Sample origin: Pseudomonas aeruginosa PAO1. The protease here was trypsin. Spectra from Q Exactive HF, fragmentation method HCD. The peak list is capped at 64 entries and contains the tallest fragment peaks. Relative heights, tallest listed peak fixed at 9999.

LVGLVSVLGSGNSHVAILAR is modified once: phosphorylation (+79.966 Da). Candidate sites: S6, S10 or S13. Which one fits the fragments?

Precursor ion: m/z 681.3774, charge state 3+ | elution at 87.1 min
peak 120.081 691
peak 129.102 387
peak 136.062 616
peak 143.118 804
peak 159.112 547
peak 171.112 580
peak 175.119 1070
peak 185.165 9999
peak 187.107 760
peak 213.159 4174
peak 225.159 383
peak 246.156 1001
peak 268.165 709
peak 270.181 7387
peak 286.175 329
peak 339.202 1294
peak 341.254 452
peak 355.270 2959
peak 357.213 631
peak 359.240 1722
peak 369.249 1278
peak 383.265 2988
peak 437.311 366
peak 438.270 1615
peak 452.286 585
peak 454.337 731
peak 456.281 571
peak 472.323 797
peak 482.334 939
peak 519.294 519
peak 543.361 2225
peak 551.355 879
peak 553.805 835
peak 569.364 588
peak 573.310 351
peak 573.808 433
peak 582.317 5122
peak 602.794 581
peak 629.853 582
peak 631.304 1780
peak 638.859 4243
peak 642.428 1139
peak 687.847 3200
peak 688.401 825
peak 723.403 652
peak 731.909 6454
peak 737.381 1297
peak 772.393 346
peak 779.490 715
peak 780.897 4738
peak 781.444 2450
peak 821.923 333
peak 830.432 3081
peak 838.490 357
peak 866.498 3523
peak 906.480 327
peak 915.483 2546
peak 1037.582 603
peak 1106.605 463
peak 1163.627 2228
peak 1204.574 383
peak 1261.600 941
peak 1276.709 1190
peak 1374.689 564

S10 is the site: LVGLVSVLGS[+79.9663]GNSHVAILAR. What is seen for y10^2+ at 519.294 and y10 at 1037.582 fits S10 and does not fit S13. Localization to S10 is in line with y12^2+ at 631.304, y13^2+ at 687.847 and y14^2+ at 737.381; localization to S6 is not.

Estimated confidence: 98%
Marked peaks: 143.118 int GL-CO | 159.112 int VS-CO | 171.112 int GL | 175.119 y1 | 185.165 a2 | 187.107 int VS | 213.159 b2 | 246.156 y2 | 268.165 int VSV-H2O | 270.181 b3 | 286.175 int VSV | 355.270 a4 | 357.213 int GLVS | 359.240 y3 | 369.249 int VGLV | 383.265 b4 | 454.337 a5 | 472.323 y4 | 482.334 b5 | 519.294 y10^2+ | 543.361 y5 | 551.355 b6-H2O | 553.805 y11-H3PO4^2+ | 569.364 b6 | 582.317 y12-H3PO4^2+ | 602.794 y11^2+ | 631.304 y12^2+ | 638.859 y13-H3PO4^2+ | 642.428 y6 | 687.847 y13^2+ | 731.909 y15-H3PO4^2+ | 737.381 y14^2+ | 779.490 y7 | 780.897 y15^2+ | 781.444 y16-H3PO4^2+ | 821.923 y16-NH3^2+ | 830.432 y16^2+ | 866.498 y18-H3PO4^2+ | 906.480 y18-H2O^2+ | 915.483 y18^2+ | 1037.582 y10 | 1106.605 y11-H3PO4 | 1163.627 y12-H3PO4 | 1204.574 y11 | 1261.600 y12 | 1276.709 y13-H3PO4 | 1374.689 y13